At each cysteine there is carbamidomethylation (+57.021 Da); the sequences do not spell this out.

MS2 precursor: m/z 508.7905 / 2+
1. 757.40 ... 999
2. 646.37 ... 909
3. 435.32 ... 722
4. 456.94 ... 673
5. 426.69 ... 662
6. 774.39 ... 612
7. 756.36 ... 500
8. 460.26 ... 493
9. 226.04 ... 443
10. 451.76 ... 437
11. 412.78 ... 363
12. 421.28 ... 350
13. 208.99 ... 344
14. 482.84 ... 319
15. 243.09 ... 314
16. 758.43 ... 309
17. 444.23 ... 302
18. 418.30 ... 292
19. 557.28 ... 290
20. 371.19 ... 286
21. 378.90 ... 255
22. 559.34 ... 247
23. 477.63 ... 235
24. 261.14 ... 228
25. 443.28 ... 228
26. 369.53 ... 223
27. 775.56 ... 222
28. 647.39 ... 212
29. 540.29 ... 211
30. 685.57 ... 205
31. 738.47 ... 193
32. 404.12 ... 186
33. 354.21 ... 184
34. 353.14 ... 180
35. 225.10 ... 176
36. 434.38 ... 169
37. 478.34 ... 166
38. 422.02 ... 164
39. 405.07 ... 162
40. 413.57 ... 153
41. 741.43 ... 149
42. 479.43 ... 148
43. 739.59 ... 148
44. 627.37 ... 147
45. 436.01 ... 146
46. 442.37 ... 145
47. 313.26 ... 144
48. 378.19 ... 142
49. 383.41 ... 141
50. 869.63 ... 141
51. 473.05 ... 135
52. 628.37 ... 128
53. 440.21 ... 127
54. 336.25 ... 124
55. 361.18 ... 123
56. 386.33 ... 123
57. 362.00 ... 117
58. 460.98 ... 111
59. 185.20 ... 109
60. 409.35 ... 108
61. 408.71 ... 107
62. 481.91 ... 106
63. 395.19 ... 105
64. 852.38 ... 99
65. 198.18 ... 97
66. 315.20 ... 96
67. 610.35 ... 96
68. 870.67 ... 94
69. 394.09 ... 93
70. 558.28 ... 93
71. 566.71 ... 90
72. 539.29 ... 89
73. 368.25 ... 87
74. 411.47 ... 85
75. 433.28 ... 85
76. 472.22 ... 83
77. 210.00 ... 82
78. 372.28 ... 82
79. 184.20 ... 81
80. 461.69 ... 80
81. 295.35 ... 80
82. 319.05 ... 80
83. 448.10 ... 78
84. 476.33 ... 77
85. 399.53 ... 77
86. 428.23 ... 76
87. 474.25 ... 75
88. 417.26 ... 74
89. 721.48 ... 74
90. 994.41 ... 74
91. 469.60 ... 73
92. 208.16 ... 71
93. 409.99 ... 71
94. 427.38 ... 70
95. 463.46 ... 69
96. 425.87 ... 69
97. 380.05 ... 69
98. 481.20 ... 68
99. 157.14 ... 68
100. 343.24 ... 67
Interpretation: NKQSVKALE - secure, 99%
Modifications: none
Formula: C43H77N13O15
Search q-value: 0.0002
Protein match: Elongation factor 3 (tef3, O94489)
Protein positions: 7-15
Protein's organism: Schizosaccharomyces pombe
Measured neutral mass: 1015.566 Da
Residues whose order the peaks leave open: K6-A7
Peak annotations: [(225.10, "b2-H2O+"), (226.04, "b2-NH3+"), (243.09, "b2+"), (261.14, "y2+"), (343.24, "a3+"), (353.14, "b3-H2O+"), (354.21, "b3-NH3+"), (371.19, "b3+"), (372.28, "b3+ iso1"), (435.32, "b8++"), (440.21, "b4-H2O+"), (451.76, "y8++"), (460.26, "y4+"), (539.29, "b5-H2O+"), (540.29, "b5-NH3+"), (557.28, "b5+"), (558.28, "b5+ iso1"), (559.34, "y5+"), (646.37, "y6+"), (647.39, "y6+ iso1"), (738.47, "b7-H2O+"), (756.36, "b7+"), (774.39, "y7+"), (775.56, "y7+ iso1")]

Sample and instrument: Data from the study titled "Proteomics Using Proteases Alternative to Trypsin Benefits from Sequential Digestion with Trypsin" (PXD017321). The biological source of the sample is Schizosaccharomyces pombe OY26. Acquired on LTQ Orbitrap Elite with CID. MS2 resolution: low (0.5 m/z tolerance).